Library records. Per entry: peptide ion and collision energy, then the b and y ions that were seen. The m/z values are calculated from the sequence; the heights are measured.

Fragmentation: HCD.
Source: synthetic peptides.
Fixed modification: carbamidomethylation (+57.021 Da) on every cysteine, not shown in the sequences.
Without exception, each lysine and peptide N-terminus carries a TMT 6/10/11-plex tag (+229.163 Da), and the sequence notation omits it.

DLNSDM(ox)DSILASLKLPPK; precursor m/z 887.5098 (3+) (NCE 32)
[345.197,110] b1+
[376.276,200] y1+
[458.281,60] b2+
[473.328,130] y2+
[520.865,90] y5++
[570.381,1000] y3+
[572.324,50] b3+
[577.407,70] y6++
[620.923,150] y7++
[656.442,120] y8++
[659.356,30] b4+
[683.465,220] y4+
[712.984,70] y9++
[769.526,30] y10++
[774.383,170] b5+
[813.042,180] y11++
[870.555,50] y12++
[944.073,60] y13++
[989.532,280] b14++
[1036.445,70] b7+
[1040.723,50] y5+
[1046.074,380] b15++
[1123.478,30] b8+
[1236.562,40] b9+
[1240.839,50] y7+

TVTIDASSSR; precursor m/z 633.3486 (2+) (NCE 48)
[175.119,740] y1+
[262.151,130] y2+
[331.218,630] b1+
[349.183,80] y3+
[430.286,740] b2+
[436.215,90] y4+
[507.252,1000] y5+
[531.334,600] b3+
[622.279,40] y6+
[644.418,130] b4+
[735.363,70] y7+
[759.445,440] b5+
[830.482,70] b6+
[836.411,80] y8+

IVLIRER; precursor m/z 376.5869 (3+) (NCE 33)
[175.119,590] y1+
[230.635,30] y3++
[287.177,100] y4++
[304.162,220] y2+
[343.254,710] b1+
[343.719,70] y5++
[393.253,420] y6++
[412.800,220] b5++
[442.323,1000] b2+
[460.263,50] y3+
[477.321,160] b6++
[555.407,600] b3+
[573.347,60] y4+
[668.491,60] b4+
[686.431,70] y5+
[785.499,60] y6+

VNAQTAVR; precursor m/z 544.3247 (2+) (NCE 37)
[175.119,1000] y1+
[329.239,120] b1+
[443.282,100] b2+
[514.319,170] b3+
[642.377,320] b4+
[645.368,90] y6+
[743.425,300] b5+
[759.411,470] y7+
[814.462,540] b6+
[913.530,290] b7+

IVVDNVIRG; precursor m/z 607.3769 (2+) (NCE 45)
[232.140,210] y2+
[343.254,530] b1+
[345.224,130] y3+
[442.323,660] b2+
[444.293,80] y4+
[541.391,250] b3+
[558.336,1000] y5+
[656.418,850] b4+
[673.363,90] y6+
[770.461,650] b5+
[772.431,130] y7+
[869.529,110] b6+
[871.500,110] y8+

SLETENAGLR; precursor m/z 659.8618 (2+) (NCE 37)
[175.119,350] y1+
[288.203,20] y2+
[317.202,80] b1+
[416.262,30] y4+
[430.286,70] b2+
[530.305,130] y5+
[559.329,130] b3+
[660.377,1000] b4+
[760.395,120] y7+
[789.419,140] b5+
[889.437,70] y8+
[903.462,140] b6+
[974.499,60] b7+
[1002.521,90] y9+
[1031.521,150] b8+
[1144.605,120] b9+

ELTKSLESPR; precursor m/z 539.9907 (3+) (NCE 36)
[175.119,190] y1+
[272.172,90] y2+
[359.213,460] b1+
[465.805,120] b4++
[472.297,60] b2+
[488.246,30] y4+
[509.321,210] b5++
[523.314,40] y7++
[565.863,250] b6++
[573.345,40] b3+
[573.838,100] y8++
[601.330,40] y5+
[630.384,1000] b7++
[673.900,450] b8++
[688.362,70] y6+
[722.427,150] b9++
[1146.668,10] y8+

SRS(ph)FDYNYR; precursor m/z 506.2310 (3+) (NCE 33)
[175.119,320] y1+
[237.155,440] b2++
[308.148,40] y4++
[317.202,30] b1+
[320.654,560] b3++
[338.182,140] y2+
[365.661,10] y5++
[451.702,1000] b5++
[533.234,80] b6++
[590.255,230] b7++
[615.289,830] y4+
[640.302,50] b3+
[671.787,80] b8++
[730.315,220] y5+
[877.384,200] y6+

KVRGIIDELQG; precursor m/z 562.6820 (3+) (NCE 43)
[204.098,30] y2+
[294.218,10] b1++
[421.802,40] b3++
[450.313,30] b4++
[506.855,50] b5++
[563.397,50] b6++
[587.428,20] b1+
[620.911,1000] b7++
[685.432,240] b8++
[1012.703,10] b5+
[1240.814,10] b7+